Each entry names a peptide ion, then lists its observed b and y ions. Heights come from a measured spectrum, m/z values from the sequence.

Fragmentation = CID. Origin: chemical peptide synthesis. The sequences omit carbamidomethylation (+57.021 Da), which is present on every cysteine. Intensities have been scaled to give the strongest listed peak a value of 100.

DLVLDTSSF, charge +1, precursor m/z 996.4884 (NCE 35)
328.187 13 b3
441.198 13 y4
556.298 24 b5
657.345 73 b6
669.309 49 y6
744.377 70 b7
768.377 19 y7
831.409 100 b8
881.461 2 y8

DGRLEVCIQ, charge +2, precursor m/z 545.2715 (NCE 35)
260.160 17 y2
329.157 3 b3
415.695 6 b7++
420.191 45 y3
442.241 3 b4
472.237 31 b8++
487.758 2 y8++
519.260 21 y4
571.283 26 b5
648.302 2 y5
670.352 64 b6
761.386 3 y6
830.383 39 b7
943.467 100 b8

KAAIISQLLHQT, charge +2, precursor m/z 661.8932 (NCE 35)
248.124 8 y2
271.176 3 b3
356.721 5 b7++
384.261 18 b4
385.183 30 y3
469.805 6 b9++
497.345 27 b5
498.267 17 y4
538.335 26 b10++
584.377 8 b6
602.364 100 b11++
611.351 21 y5
712.435 8 b7
739.410 6 y6
825.519 21 b8
826.442 56 y7
938.603 61 b9
939.526 70 y8
1052.610 10 y9
1075.662 50 b10
1123.647 15 y10
1194.684 19 y11

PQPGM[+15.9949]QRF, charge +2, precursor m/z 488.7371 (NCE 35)
226.119 43 b2
376.181 10 y6++
406.198 2 b7++
440.211 2 y7++
654.303 2 y5
751.356 100 y6

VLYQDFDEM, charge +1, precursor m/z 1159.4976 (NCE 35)
376.223 3 b3
394.128 2 y3
504.282 11 b4
541.196 3 y4
619.309 22 b5
656.223 8 y5
766.377 36 b6
784.282 25 y6
881.404 64 b7
947.345 62 y7
1010.447 100 b8
1060.429 1 y8

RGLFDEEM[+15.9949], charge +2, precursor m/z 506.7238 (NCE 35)
166.053 38 y1
214.130 2 b2
295.096 18 y2
327.214 13 b3
359.680 1 b6++
424.138 10 y3
474.282 77 b4
539.165 18 y4
589.309 26 b5
686.234 7 y5
718.352 47 b6
799.318 2 y6
847.394 100 b7

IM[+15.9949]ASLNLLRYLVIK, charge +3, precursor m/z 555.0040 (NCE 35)
180.136 8 y3++
261.127 4 b2
332.164 1 b3
596.331 2 b10++
622.908 3 y10++
652.873 1 b11++
666.424 13 y11++
702.408 100 b12++
775.460 30 y13++

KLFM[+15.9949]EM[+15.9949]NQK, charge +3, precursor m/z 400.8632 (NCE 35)
147.113 4 y1
242.186 7 b2
268.628 9 y4++
275.171 2 y2
333.150 7 y5++
389.255 100 b3
406.688 7 b6++
463.709 5 b7++
480.202 13 y7++
527.738 15 b8++
536.290 21 b4
665.333 9 b5

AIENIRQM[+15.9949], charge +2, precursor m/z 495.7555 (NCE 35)
166.053 16 y1
185.128 27 b2
294.112 19 y2
314.171 12 b3
339.174 7 y5++
349.203 3 b6++
403.695 44 y6++
413.233 11 b7++
428.214 15 b4
450.213 100 y3
460.237 15 y7++
541.298 34 b5
563.297 21 y4
677.340 55 y5
697.399 25 b6
806.383 73 y6
825.458 29 b7

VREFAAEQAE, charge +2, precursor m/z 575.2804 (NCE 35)
219.098 17 y2
256.177 3 b2
347.156 9 y3
385.219 3 b3
402.206 6 b7++
466.235 31 b8++
476.199 13 y4
501.754 100 b9++
532.288 10 b4
547.236 12 y5
603.325 26 b5
618.273 7 y6
674.362 44 b6
765.341 3 y7
803.405 43 b7
894.384 5 y8
931.463 59 b8
1002.500 27 b9